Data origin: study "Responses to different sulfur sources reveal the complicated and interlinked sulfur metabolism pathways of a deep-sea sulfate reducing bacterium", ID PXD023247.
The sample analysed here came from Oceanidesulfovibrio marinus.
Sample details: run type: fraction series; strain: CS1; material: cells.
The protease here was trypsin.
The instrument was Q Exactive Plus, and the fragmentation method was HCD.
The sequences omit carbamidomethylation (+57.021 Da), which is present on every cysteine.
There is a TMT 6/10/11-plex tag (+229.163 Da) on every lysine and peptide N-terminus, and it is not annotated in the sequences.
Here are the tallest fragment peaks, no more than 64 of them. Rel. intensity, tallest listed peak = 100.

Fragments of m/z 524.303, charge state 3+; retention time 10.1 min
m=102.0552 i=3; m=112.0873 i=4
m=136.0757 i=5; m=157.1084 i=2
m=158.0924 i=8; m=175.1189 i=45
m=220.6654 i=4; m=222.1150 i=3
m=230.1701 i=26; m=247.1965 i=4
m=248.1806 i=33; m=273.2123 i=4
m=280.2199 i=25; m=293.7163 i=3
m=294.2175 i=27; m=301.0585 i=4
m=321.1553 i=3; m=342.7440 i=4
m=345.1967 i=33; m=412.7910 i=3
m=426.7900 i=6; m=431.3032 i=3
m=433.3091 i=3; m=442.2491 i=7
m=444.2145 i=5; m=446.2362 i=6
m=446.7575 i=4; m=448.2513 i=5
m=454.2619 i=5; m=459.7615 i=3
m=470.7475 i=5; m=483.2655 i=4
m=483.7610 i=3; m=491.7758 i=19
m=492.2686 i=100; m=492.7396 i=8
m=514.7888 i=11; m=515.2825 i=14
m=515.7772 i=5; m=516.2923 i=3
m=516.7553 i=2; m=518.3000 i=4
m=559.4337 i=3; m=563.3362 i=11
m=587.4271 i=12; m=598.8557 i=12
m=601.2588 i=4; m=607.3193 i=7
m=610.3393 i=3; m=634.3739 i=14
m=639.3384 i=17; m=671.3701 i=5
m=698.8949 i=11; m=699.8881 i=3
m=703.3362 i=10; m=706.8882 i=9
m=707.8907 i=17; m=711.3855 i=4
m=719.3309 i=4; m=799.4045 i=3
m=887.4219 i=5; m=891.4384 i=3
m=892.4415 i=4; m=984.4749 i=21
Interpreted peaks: [(175.1189, "y1 +R"), (446.2362, "y4 +AAE"), (719.3309, "y7 +SGE"), (887.4219, "y9 +PA"), (444.2145, "y9^2+"), (984.4749, "y10 +P"), (492.7396, "y10^2+"), (587.4271, "b1 +K"), (294.2175, "b1^2+"), (342.7440, "b2^2+ +P"), (426.7900, "b4^2+ +PA"), (563.3362, "b7^2+ +SGE"), (598.8557, "b8^2+ +A"), (634.3739, "b9^2+ +A"), (698.8949, "b10^2+ +E"), (157.1084, "y1-H2O"), (158.0924, "y1-NH3"), (559.4337, "a1"), (518.3000, "p-H2O^3+"), (102.0552, "E immonium"), (112.0873, "R-NH3 immonium"), (230.1701, "tag ion")]
Possible sequences:
1) KPPASGEAAER [very strong]
Mods: only the fixed ones; Chemical formula: C62[13C]8H117N17[15N]2O21; Theoretical neutral mass: 1569.8881 Da; Backbone bonds with an ion: 7 of 10; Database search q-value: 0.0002; Species: Oceanidesulfovibrio marinus; Observed mass: 1569.887 Da